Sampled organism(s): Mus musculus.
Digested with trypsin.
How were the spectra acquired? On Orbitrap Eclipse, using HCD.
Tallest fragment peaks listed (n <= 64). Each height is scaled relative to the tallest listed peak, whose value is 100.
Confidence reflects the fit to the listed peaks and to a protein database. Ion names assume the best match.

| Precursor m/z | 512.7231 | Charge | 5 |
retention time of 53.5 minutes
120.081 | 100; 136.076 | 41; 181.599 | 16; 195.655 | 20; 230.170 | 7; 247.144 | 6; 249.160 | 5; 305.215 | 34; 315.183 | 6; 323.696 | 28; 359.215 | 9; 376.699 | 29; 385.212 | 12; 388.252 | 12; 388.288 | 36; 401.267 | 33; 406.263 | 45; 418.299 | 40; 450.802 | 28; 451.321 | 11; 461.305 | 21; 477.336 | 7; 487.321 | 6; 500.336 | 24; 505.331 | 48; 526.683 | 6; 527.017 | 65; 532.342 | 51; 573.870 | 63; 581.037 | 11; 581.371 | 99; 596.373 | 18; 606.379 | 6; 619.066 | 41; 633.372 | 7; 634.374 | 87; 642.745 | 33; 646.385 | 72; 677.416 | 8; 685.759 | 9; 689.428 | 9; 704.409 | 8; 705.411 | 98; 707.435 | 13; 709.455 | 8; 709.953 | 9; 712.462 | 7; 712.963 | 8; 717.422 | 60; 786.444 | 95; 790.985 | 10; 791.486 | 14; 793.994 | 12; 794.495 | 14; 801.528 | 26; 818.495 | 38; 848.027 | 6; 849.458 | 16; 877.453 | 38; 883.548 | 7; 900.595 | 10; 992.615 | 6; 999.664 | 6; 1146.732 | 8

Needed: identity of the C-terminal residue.
Residue: arginine (R).

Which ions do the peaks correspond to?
{"y4": 801.528, "y4^2": 401.267, "y5 +V": 900.595, "y5^2": 450.802, "y6 +V": 999.664, "y6^2": 500.336, "y7 +F": 1146.732, "y7^2": 573.870, "y8^3 +K(tmtpro)": 527.017, "y9^3 +Y": 581.371, "y10^3 +L": 619.066, "y11^3 +A": 642.745, "y12^3 +E": 685.759, "b1 +(tmtpro)-T": 406.263, "b2 +V": 505.331, "b3 +E": 634.374, "b4 +A": 705.411, "b5 +L": 818.495, "b7^2 +YK(tmtpro)": 707.435, "b2-H2O": 487.321, "a2": 477.336, "a3": 606.379, "a4": 677.416, "internal FV": 247.144, "internal YK(tmtpro)": 596.373, "internal LYK(tmtpro)": 709.455, "Imm-F": 120.081, "Imm-Y": 136.076, "cleaved tag": 305.215}

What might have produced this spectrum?
- (tmtpro)-TVEALYK(tmtpro)FVVPK(tmtpro)PR (99%)

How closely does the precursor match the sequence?
The theoretical value, m/z 512.7227, yields a relative error of +0.8 ppm.

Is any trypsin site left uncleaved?
The count is 1, after K7.

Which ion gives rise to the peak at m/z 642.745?
The m/z 642.745 peak is y11^3, meaning the last 11 residues (ALYKFVVPKPR), charge 3+.